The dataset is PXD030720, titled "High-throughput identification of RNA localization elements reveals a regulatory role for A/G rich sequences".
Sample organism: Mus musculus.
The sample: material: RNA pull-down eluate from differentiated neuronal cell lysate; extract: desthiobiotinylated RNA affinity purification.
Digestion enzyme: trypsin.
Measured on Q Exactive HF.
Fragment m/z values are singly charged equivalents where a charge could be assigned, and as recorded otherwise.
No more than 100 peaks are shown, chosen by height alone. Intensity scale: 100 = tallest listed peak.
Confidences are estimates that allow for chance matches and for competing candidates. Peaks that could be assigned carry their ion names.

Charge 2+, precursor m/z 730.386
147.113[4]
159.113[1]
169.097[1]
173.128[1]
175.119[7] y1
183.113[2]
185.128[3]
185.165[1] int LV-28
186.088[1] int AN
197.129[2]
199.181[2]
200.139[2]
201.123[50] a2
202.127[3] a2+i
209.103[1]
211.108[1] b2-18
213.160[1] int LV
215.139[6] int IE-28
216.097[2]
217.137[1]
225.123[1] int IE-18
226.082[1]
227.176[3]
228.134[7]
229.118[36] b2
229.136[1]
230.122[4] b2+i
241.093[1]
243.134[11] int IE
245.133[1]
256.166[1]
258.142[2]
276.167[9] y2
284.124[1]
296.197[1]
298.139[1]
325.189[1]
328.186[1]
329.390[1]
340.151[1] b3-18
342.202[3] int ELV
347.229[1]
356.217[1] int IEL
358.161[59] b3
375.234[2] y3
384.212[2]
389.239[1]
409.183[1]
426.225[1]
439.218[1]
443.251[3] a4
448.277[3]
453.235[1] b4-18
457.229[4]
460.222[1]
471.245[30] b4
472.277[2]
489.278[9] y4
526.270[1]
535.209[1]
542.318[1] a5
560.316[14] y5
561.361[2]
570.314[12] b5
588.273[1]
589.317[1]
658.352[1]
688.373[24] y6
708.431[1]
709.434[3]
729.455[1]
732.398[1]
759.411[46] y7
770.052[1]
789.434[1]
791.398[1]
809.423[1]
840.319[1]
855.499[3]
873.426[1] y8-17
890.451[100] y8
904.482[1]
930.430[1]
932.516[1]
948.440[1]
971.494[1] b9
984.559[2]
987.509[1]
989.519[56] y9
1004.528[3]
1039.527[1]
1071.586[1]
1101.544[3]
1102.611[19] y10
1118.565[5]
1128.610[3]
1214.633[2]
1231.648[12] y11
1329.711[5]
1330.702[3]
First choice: DIELVMAQANVTR (confident)
Calculated mass: 1458.7501 Da | Matched intensity: 83% | Cleavages seen: 11 of 12 | Source protein: NAC-alpha domain-containing protein 1 (Nacad, Q5SWP3) | Organism: Mus musculus | Measured neutral mass: 1458.757 Da